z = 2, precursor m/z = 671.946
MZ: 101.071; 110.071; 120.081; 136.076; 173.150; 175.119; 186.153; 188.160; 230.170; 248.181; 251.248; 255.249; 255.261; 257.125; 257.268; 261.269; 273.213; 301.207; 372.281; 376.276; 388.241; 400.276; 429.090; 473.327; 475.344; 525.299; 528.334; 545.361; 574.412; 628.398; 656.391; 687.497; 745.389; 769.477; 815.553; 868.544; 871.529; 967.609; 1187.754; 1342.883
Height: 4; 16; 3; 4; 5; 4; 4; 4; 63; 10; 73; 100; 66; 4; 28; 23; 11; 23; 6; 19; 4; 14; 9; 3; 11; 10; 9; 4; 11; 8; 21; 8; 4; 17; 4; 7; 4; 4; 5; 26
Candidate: [TMT6plex]-AVQQLVVK[TMT6plex] (99%)
Modified residues: a TMT 6/10/11-plex tag on the N-terminus and a TMT 6/10/11-plex tag on K8
Calculated monoisotopic mass: 1341.8750 Da
Intensity explained: 41%
Fragment ions: 376.276 -> y1 +K[TMT6plex] | 475.344 -> y2 +V | 574.412 -> y3 +V | 687.497 -> y4 +L | 815.553 -> y5 +Q | 301.207 -> b1 +[TMT6plex]-A | 400.276 -> b2 +V | 528.334 -> b3 +Q | 656.391 -> b4 +Q | 769.477 -> b5 +L | 868.544 -> b6 +V | 967.609 -> b7 +V | 273.213 -> a1 | 372.281 -> a2 | 628.398 -> a4 | 1342.883 -> precursor | 101.071 -> immonium Q | 230.170 -> tag ion

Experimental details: Source species: Cyprinodon variegatus. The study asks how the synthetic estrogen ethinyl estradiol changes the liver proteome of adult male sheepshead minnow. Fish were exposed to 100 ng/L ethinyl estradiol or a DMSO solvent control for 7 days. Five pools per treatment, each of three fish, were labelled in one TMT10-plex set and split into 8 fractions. The sample: run type: fraction series; material: liver; sex: male; TMT mix: 5 ethinyl estradiol 100 ng/L pools and 5 solvent control (DMSO) pools; time: 7 days exposure. Proteolysis was carried out with trypsin. The instrument used was LTQ Orbitrap Elite.